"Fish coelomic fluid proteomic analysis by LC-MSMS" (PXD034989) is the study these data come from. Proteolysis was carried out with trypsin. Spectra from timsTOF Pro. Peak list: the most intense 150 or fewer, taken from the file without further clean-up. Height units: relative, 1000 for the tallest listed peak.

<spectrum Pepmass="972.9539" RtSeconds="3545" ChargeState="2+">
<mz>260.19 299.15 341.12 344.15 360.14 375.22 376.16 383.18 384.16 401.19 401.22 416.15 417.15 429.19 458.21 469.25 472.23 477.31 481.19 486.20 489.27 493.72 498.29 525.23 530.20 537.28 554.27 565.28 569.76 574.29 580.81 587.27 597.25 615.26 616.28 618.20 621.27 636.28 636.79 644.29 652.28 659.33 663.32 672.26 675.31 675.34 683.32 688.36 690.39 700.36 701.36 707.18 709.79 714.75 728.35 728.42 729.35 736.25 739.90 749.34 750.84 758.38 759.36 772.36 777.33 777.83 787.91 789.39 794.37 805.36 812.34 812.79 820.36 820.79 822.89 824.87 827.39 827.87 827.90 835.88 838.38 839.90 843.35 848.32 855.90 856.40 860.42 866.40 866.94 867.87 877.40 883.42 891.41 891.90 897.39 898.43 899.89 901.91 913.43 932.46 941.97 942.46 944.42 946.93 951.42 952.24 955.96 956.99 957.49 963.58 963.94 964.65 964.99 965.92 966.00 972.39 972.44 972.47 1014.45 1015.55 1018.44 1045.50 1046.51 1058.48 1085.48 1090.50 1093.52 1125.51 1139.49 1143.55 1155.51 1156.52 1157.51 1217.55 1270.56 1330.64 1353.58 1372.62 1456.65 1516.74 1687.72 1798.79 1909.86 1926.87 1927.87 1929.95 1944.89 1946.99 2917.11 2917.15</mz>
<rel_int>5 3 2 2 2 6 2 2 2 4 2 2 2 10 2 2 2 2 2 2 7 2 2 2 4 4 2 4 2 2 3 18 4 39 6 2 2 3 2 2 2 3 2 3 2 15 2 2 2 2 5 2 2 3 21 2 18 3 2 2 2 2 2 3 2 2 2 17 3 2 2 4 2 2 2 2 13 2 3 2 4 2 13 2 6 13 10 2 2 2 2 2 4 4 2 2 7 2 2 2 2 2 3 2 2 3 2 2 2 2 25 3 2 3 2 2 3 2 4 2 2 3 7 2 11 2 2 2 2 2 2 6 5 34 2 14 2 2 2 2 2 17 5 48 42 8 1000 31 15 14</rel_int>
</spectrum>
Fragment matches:
mz,ion
260.19,y_2 +IK
375.22,y_3 +D
489.27,y_4 +N
675.34,y_5 +W
789.39,y_6 +N
860.42,y_7 +A
1045.50,y_9 +NA
1217.55,y_11 +GD
1330.64,y_12 +L
827.39,y_14++ +HW
855.90,y_15++ +G
891.41,y_16++ +A
429.19,b_4
615.26,b_5 +W
728.35,b_6 +L
1014.45,b_9 +GDN
1085.48,b_10 +A
1156.52,b_11 +A
1270.56,b_12 +N
843.35,b_15++ +WND
1798.79,b_16 +I
899.89,b_16++
472.23,y_4-NH3
772.36,y_6-NH3
597.25,b_5-H2O
1139.49,b_11-NH3
569.76,b_11-H2O++
777.33,b_14-NH3++
401.19,a_4
587.27,a_5
963.94,prec-H2O++
1944.89,prec
729.35,b_6 iso1
777.83,b_14-NH3++ iso1
827.90,y_14++ iso1
Best hit: YAGHWLGDNAANWNDIK
Probability: 0.99
Modifications: none; Chemical formula: C88H121N25O26; Matched intensity: 76%; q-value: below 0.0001; Neutral mass: 1943.893 Da; Order not shown by the fragments: G7-D8